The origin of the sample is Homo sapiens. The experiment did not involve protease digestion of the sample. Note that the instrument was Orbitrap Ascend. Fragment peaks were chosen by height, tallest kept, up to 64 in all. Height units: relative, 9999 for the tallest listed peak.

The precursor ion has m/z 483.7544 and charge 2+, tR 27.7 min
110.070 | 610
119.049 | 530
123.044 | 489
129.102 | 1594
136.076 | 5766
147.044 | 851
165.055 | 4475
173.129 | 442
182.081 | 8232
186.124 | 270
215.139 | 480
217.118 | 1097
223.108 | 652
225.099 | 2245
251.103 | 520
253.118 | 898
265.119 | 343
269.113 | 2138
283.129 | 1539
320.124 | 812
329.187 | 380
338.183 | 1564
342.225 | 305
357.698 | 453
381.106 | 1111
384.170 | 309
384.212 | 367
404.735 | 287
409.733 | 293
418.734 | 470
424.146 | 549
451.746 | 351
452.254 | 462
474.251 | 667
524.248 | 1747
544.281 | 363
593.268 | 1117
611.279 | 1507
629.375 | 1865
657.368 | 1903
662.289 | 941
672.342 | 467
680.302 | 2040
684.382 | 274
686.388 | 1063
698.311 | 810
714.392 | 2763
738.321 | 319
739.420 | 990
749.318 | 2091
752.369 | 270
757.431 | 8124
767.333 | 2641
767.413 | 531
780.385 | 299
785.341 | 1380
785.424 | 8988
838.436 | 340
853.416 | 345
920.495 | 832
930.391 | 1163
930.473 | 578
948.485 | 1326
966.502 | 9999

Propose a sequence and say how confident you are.
GKRDSLGAY
Estimated confidence: 0.99

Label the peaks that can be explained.
182.081 → y1
253.118 → y2
186.124 → b2
342.225 → b3
544.281 → b5
657.368 → b6
329.187 → b6^2
714.392 → b7
357.698 → b7^2
785.424 → b8
767.413 → b8-H2O
384.212 → b8-H2O^2
629.375 → a6
757.431 → a8
966.502 → p
136.076 → Y immonium
Probably co-isolated: SHLGESSSY (2+, m/z 483.71): b2 225.099, y2 269.113, b3 338.183, b5 524.248, b6 611.279, b7 698.311, b8 785.341